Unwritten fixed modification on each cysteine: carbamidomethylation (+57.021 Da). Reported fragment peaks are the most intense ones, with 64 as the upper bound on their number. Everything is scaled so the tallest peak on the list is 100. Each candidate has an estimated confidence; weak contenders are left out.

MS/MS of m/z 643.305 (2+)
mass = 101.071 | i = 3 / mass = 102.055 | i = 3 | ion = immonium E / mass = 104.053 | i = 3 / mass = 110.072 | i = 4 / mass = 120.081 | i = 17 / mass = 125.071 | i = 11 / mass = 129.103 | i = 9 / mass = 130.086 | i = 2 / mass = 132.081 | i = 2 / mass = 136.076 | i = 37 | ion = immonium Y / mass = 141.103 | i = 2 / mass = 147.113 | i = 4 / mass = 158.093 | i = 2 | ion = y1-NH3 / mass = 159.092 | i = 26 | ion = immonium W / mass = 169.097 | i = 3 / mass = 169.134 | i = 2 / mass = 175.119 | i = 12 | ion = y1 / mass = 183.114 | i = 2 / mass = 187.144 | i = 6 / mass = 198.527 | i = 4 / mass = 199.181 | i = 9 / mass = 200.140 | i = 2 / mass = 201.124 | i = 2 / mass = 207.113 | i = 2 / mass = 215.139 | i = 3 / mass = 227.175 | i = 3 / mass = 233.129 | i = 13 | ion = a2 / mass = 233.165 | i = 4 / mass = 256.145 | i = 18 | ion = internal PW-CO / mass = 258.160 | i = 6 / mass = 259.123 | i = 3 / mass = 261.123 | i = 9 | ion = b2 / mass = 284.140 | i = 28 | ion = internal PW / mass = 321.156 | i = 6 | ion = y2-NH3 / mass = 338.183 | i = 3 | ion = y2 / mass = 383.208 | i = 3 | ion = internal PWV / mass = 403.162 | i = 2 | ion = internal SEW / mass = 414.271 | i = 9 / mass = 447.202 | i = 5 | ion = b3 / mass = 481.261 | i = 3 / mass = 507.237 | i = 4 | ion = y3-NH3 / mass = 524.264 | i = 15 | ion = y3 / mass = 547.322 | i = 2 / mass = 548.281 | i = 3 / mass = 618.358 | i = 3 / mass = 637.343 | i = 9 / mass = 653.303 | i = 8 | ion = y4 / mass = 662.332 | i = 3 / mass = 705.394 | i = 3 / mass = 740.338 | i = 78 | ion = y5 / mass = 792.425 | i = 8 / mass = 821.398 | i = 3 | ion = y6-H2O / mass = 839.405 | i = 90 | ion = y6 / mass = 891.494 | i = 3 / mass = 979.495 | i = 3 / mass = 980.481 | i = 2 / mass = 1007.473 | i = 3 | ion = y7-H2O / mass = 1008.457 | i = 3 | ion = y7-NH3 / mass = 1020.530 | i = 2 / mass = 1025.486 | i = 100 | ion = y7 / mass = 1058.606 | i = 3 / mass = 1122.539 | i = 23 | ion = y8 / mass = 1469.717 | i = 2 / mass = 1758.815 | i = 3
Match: YPWVSEWYR [99%]
Modified residues: none | Elemental formula: C64H80N14O15 | Monoisotopic mass: 1284.5928 Da | Precursor neutral mass: 1284.595 Da
Apparently also in the isolation window: VGANEVLNIEVSSATSLAR, 3+, precursor 644.01. Ions: 547.322 (y5), 618.358 (y6), 705.394 (y7), 792.425 (y8), 891.494 (y9), 1020.530 (y10)

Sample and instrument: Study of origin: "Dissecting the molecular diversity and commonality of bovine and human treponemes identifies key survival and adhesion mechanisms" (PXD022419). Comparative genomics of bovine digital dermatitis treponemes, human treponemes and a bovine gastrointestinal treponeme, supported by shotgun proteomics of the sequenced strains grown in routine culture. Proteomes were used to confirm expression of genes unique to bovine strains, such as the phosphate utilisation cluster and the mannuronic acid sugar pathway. Digested with trypsin. The mass spectrometer was Q Exactive.